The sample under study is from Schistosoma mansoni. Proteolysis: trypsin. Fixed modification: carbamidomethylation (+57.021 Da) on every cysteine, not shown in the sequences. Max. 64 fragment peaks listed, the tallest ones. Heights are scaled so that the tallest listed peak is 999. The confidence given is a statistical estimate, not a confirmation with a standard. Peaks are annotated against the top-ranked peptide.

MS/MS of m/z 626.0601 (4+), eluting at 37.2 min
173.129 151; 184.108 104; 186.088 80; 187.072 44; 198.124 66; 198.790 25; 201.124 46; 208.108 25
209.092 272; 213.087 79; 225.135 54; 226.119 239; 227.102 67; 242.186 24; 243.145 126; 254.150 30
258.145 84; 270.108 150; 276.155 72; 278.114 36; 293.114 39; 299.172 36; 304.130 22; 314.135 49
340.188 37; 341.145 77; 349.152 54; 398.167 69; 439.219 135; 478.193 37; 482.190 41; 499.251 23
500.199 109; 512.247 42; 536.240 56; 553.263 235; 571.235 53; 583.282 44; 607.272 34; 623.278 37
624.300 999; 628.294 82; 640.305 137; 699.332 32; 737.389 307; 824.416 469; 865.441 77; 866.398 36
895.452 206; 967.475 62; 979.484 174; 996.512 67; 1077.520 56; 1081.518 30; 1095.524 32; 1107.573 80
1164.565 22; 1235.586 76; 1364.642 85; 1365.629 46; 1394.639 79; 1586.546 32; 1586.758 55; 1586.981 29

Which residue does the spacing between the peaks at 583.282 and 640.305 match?
The gap comes to 57.023. The residue that fits is glycine (G), residue mass 57.021.

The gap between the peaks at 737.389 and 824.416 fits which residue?
gap=87.027; residue=serine (S); residue mass=87.032

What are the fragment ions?
y2 +EK at 276.155, y3 +Y at 439.219, y4 +N at 553.263, y5 +A at 624.300, y6 +I at 737.389, y7 +S at 824.416, y8 +A at 895.452, y10 +GE at 1081.518, y13 +PDT at 1394.639, b2 +NK at 243.145, b5 +PGD at 512.247, b6 +A at 583.282, b7 +G at 640.305, b9 +PE at 866.398, b10 +L at 979.484, b11 +K at 1107.573, y2-H2O at 258.145, y4-NH3 at 536.240, y5-NH3 at 607.272, b2-H2O at 225.135, b2-NH3 at 226.119, b7-NH3 at 623.278, internal SI-CO at 173.129, internal AN at 186.088, internal DA at 187.072, internal SI at 201.124, internal PE-H2O at 209.092, internal PD at 213.087, internal PE at 227.102, internal LK at 242.186, internal PGD at 270.108, internal NY at 278.114, internal YE at 293.114, internal IAN at 299.172, internal PDT at 314.135, internal PEL at 340.188, internal PGDA at 341.145, internal ANY at 349.152, internal PGDAG at 398.167, internal ANYE at 478.193, internal PDTGE at 500.199, internal PDTGEA at 571.235

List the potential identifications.
NKPGDAGPELKPDTGEASIANYEK
Estimated probability: 0.99
Other candidates: none found

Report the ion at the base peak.
The identity of the m/z 624.300 peak is y5: the last 5 residues (ANYEK), charge 1+.